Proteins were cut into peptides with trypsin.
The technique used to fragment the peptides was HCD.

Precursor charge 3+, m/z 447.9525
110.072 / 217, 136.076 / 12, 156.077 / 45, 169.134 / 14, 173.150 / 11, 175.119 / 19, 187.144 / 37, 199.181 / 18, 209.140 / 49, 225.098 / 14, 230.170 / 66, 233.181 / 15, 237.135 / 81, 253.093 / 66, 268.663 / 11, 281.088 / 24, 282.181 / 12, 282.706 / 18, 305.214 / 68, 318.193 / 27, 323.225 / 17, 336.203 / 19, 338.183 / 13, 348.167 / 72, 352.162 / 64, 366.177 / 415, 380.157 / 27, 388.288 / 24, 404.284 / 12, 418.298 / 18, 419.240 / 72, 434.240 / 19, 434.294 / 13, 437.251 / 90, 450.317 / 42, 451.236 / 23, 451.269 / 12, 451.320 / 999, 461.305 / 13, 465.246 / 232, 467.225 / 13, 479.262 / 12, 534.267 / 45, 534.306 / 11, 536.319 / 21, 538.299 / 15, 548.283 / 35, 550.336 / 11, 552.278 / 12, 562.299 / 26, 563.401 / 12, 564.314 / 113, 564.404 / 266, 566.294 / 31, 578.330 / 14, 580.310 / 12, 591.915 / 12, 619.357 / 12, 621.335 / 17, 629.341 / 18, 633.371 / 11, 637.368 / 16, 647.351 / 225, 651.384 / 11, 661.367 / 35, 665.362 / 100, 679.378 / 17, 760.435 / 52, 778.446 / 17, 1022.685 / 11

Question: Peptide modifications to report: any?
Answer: Yes, it is modified: a TMTpro tag on K9.

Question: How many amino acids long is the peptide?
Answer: 9 residues long.

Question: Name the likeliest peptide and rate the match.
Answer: LDHVVTIIK[+304.2071] - 99%

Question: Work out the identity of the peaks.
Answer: 110.07 (imm(H)) | 209.14 (internal HV-CO) | 225.10 (internal DH-CO) | 237.14 (internal HV) | 253.09 (internal DH) | 282.71 (y2++) | 305.21 (cleaved tag) | 336.20 (internal HVV) | 338.18 (a3+) | 348.17 (b3-H2O+) | 352.16 (internal DHV) | 366.18 (b3+) | 434.29 (y1-NH3+) | 437.25 (a4+) | 451.32 (y1+) | 465.25 (b4+) | 536.32 (a5+) | 564.31 (b5+) | 564.40 (y2+) | 637.37 (a6+) | 647.35 (b6-H2O+) | 665.36 (b6+) | 760.44 (b7-H2O+) | 778.45 (b7+)

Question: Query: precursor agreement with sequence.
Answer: The calculated m/z equals 447.9524; accordingly, the error equals +0.3 ppm.

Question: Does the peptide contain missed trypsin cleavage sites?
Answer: No, none.

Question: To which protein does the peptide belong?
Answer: Protein arginine N-methyltransferase 1 (PRMT1, Q99873, Homo sapiens), residues 135 to 143.

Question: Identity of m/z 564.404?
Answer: The ion y2+ accounts for m/z 564.404: the last 2 residues (IK), charge 1+.